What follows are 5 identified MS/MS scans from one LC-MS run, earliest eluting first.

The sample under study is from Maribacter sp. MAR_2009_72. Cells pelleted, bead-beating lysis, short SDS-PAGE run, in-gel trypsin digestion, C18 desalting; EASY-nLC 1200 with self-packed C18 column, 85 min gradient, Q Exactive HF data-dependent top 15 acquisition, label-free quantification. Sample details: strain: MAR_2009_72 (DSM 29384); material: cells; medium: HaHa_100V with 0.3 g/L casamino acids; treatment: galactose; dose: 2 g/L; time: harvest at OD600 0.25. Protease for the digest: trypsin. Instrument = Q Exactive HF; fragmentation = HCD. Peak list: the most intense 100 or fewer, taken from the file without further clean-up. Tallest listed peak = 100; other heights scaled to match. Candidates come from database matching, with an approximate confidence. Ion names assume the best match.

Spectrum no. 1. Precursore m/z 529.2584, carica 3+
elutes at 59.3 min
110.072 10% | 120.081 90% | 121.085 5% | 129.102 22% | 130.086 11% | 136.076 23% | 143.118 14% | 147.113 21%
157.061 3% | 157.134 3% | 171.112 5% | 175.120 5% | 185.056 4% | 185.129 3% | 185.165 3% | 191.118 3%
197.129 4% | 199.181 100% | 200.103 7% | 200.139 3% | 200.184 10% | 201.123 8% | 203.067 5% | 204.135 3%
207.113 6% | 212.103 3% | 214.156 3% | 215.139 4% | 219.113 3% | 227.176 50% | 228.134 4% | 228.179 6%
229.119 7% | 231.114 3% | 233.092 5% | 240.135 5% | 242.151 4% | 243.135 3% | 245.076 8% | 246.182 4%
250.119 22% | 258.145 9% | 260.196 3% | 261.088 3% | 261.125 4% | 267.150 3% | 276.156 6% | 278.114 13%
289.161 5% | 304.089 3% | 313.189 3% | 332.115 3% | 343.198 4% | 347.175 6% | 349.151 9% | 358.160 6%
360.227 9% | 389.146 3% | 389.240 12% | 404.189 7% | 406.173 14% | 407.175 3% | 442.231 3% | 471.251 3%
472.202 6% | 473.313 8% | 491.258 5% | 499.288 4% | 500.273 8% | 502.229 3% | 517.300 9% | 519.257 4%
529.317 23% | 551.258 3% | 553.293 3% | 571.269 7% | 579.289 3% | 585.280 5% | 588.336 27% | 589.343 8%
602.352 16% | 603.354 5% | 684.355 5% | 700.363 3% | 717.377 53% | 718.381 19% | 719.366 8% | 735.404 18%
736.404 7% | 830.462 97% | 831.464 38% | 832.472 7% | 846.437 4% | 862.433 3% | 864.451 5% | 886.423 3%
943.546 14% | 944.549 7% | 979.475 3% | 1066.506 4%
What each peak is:
ion	m/z
y1	147.113
y2	276.156
y3	389.240
y4	517.300
y5	588.336
y6	735.404
y7	864.451
y8	979.475
y9	1066.506
b2	278.114
b3	349.151
b4	406.173
b5	519.257
y1-H2O	129.102
y1-NH3	130.086
y2-H2O	258.145
y4-H2O	499.288
y4-NH3	500.273
y7-H2O	846.437
b2-NH3	261.088
b4-NH3	389.146
b5-NH3	502.229
a2	250.119
internal-AGI	242.151
internal-AQL	313.189
internal-AQLE	442.231
Imm-F	120.081
Imm-Y	136.076
Imm-F 13C	121.085
b4 13C	407.175
y5 13C	589.343
y6 13C	736.404
Peptide call: NYAGISDEFAQLEK as its M+1 isotope
Probability: 99%

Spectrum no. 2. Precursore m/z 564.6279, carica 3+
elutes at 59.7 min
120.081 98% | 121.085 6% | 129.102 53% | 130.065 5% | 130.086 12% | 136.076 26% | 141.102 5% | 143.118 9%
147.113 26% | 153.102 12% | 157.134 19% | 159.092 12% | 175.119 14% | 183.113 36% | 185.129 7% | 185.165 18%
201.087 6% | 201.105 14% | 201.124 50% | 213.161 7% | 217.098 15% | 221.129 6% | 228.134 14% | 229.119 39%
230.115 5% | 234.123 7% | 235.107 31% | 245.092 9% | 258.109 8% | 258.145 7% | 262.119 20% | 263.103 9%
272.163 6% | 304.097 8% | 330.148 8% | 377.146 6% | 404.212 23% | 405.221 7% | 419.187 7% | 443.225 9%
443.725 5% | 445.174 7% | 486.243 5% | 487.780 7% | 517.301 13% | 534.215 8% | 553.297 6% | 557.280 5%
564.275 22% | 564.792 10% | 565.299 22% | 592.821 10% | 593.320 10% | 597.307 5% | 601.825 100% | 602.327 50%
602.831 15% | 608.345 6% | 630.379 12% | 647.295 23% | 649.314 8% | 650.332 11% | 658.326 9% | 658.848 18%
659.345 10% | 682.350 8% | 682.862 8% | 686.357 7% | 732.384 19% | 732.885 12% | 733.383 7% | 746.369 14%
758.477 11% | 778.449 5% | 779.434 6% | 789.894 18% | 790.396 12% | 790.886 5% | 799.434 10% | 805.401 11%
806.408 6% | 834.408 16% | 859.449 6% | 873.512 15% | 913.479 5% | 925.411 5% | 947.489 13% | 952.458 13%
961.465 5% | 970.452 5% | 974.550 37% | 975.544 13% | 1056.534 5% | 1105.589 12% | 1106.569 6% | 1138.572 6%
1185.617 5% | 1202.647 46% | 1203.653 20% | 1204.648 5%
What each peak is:
ion	m/z
y1	147.113
y3	404.212
y4	517.301
y5	630.379
y6	758.477
y7	873.512
y8	974.550
y8 2+	487.780
y9	1105.589
y9 2+	553.297
y10	1202.647
y10 2+	601.825
y11 2+	658.848
y12 2+	732.384
y13 2+	789.894
b2	229.119
y1-H2O	129.102
y1-NH3	130.086
y2-H2O	272.163
y10-NH3	1185.617
y10-H2O 2+	592.821
y10-NH3 2+	593.320
y11-NH3 2+	650.332
a2	201.124
internal-IN	228.134
internal-NE(+14.02)-CO	230.115
internal-FN-CO	234.123
internal-DF-CO	235.107
internal-NE(+14.02)	258.109
internal-FN	262.119
internal-DF	263.103
internal-PMT	330.148
internal-DFN	377.146
internal-PMTD	445.174
internal-PMTDKL	686.357
Imm-F	120.081
Imm-F 13C	121.085
y10 2+ 13C	602.327
y10 2+ 13C2	602.831
y11 2+ 13C	659.345
y12 2+ 13C	732.885
y12 2+ 13C2	733.383
y13 2+ 13C	790.396
y10 13C	1203.653
y10 13C2	1204.648
Peptide call: LDFNPMTDKLINE(+14.02)K
Probability: 85%

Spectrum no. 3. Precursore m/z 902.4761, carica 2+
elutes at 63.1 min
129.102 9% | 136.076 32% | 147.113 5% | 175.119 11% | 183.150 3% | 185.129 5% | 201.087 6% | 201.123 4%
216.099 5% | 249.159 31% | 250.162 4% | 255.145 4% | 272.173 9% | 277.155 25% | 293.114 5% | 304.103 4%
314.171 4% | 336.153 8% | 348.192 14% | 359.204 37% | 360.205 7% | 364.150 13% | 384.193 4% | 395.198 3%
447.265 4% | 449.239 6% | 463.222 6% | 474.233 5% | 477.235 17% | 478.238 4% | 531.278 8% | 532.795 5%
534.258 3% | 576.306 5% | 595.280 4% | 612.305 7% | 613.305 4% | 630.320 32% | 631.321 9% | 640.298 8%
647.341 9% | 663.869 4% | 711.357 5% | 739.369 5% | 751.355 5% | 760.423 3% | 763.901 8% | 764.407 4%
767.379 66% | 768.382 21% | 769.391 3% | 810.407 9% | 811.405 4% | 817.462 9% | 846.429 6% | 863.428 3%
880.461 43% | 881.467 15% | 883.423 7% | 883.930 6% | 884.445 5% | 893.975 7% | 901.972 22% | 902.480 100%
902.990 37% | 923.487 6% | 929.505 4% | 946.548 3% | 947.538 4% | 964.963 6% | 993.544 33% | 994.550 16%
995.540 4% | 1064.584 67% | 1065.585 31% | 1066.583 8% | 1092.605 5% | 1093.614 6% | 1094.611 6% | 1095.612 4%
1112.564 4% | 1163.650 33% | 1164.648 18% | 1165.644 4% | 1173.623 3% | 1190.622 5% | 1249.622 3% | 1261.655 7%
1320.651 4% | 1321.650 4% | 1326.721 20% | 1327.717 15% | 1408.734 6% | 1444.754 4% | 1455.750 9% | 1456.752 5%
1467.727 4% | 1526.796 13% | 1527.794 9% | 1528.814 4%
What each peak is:
ion	m/z
y1	175.119
y2	272.173
y3	359.204
y4	474.233
y6	630.320
y7	767.379
y8	880.461
y9	993.544
y10	1064.584
y10 2+	532.795
y11	1163.650
y12	1326.721
y12 2+	663.869
y13	1455.750
y14	1526.796
y14 2+	763.901
b2	277.155
b3	348.192
b4	477.235
b5	640.298
b6	739.369
b7	810.407
b8	923.487
b10	1173.623
b13	1444.754
y2-NH3	255.145
y6-H2O	612.305
y8-NH3	863.428
a2	249.159
a4	449.239
parent 2+	901.972
internal-LA	185.129
internal-AE	201.087
internal-EY	293.114
internal-LAE	314.171
internal-AEY	364.150
internal-AEYV	463.222
Imm-Y	136.076
a2 13C	250.162
y3 13C	360.205
b4 13C	478.238
y6-H2O 13C	613.305
y6 13C	631.321
y14 2+ 13C	764.407
y7 13C	768.382
y7 13C2	769.391
b7 13C	811.405
y8 13C	881.467
parent 2+ 13C	902.480
y9 13C	994.550
y10 13C	1065.585
y10 13C2	1066.583
y11 13C	1164.648
y11 13C2	1165.644
y12 13C	1327.717
y13 13C	1456.752
y14 13C	1527.794
Peptide call: YLAEYVALIHGVDSPR as its M+1 isotope
Probability: 99%

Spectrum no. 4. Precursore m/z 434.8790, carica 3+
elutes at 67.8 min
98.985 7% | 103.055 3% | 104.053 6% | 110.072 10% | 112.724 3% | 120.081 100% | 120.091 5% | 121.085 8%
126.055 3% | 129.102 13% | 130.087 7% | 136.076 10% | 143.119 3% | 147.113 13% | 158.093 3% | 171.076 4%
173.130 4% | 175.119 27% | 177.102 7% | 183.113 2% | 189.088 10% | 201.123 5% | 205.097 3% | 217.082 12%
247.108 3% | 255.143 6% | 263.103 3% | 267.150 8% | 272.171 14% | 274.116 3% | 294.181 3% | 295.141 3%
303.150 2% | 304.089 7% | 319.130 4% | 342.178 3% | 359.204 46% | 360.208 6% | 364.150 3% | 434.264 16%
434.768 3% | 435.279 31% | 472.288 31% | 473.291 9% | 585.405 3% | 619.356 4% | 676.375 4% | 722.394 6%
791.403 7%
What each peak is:
ion	m/z
y1	175.119
y2	272.171
y3	359.204
y4	472.288
y5	619.356
y6	676.375
y7	791.403
b2	217.082
b3	364.150
y1-NH3	158.093
y2-NH3	255.143
y3-NH3	342.178
a2	189.088
internal-IS-CO	173.130
internal-GF-CO	177.102
internal-IS-H2O	183.113
internal-IS	201.123
internal-GF	205.097
internal-FD	263.103
Imm-F	120.081
Imm-F 13C	121.085
y3 13C	360.208
y4 13C	473.291
Peptide call: SEFFDGFISPR as its M+1 isotope
Probability: 99%

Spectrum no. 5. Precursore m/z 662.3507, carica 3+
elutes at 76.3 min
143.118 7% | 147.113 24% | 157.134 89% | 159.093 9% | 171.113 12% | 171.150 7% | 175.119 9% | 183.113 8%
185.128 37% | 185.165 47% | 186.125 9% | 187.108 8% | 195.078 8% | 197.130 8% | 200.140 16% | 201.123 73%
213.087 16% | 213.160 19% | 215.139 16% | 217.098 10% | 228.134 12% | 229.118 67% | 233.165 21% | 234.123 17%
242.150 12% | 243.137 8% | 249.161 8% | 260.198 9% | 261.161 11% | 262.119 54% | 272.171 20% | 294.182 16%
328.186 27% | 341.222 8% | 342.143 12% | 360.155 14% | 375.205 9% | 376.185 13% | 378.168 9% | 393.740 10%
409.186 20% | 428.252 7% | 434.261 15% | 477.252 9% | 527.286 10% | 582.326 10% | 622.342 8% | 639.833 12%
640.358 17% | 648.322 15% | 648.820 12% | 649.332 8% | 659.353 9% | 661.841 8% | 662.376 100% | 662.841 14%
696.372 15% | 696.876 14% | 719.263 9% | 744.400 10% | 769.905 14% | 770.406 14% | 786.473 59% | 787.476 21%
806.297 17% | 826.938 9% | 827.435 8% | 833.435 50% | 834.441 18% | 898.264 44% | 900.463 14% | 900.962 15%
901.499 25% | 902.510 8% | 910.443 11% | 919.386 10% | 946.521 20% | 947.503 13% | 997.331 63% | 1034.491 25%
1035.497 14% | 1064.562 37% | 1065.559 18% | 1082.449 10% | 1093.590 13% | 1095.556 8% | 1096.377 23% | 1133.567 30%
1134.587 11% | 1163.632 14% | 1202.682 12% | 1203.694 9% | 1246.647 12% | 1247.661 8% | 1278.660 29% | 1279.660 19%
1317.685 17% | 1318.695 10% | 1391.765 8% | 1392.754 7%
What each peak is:
ion	m/z
y1	147.113
y2	260.198
y7	786.473
y7 2+	393.740
y8	901.499
y9	1064.562
y10	1163.632
y10 2+	582.326
y11	1278.660
y11 2+	639.833
y12 2+	696.372
y13 2+	769.905
y14 2+	826.938
y15 2+	900.463
b2	185.128
a2	157.134
internal-LDV	328.186
internal-LFN	375.205
internal-FLD	376.185
internal-DVY	378.168
internal-FNF	409.186
internal-PAKET	527.286
y12 2+ 13C	696.876
y13 2+ 13C	770.406
y7 13C	787.476
y14 2+ 13C	827.435
y15 2+ 13C	900.962
y8 13C	902.510
y9 13C	1065.559
y11 13C	1279.660
Peptide call: ALFNFLDVYDPAKETLK as its M+1 isotope
Probability: 98%